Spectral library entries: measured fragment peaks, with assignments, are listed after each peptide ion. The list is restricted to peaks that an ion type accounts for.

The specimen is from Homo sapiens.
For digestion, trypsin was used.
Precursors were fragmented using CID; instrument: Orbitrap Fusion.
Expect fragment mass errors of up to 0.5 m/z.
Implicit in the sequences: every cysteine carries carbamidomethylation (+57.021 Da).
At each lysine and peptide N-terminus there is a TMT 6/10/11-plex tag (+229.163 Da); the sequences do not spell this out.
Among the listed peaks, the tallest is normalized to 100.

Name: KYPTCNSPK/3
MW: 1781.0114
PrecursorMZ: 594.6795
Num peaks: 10
376.1 73 y1
473.2 100 y2
475.2 61 b4^2
560.4 38 y3
587.5 68 b1
611.7 40 b6^2
655.4 100 b7^2
674.3 35 y4
834.3 22 y5
1032.4 19 y7
Chance of being right: 99%